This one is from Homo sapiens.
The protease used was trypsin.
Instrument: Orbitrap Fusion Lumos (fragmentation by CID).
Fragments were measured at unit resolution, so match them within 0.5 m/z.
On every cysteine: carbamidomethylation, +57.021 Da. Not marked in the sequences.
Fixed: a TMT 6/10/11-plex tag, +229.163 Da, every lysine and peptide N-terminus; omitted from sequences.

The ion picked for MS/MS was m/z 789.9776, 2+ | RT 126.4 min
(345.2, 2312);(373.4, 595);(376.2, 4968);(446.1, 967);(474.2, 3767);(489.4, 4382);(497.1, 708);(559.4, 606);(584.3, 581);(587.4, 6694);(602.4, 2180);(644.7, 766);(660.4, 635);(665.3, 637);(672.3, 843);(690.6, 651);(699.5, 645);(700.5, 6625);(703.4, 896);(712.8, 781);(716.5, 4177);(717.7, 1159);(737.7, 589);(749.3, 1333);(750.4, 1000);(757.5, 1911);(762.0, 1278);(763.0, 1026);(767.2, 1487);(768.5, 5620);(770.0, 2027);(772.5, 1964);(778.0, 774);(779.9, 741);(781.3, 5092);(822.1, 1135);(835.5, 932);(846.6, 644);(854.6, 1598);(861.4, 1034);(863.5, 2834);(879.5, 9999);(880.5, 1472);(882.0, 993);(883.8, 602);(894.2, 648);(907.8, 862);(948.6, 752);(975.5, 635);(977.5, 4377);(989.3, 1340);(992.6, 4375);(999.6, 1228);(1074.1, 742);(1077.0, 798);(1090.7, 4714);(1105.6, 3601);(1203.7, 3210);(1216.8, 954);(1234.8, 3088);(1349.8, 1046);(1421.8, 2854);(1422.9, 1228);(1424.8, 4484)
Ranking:
1. DQ[Deamidated]LIYNLLK	0.99
PTMs: deamidation on Q2
Precursor error: -1.8 ppm
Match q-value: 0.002
Taxon: Homo sapiens
Measured neutral mass: 1577.941 Da
Peak assignments: y1 (376.2), y2 (489.4), y3 (602.4), y4 (716.5), y5 (879.5), y6 (992.6), y6++ (497.1), y7 (1105.6), y8 (1234.8), b1 (345.2), b2 (474.2), b3 (587.4), b4 (700.5), b5 (863.5), b6 (977.5), b7 (1090.7), b8 (1203.7), y4-NH3 (699.5), y6-NH3 (975.5), y8-H2O (1216.8), a3 (559.4), precursor-H2O++ (781.3), y4 13C (717.7), y5 13C (880.5)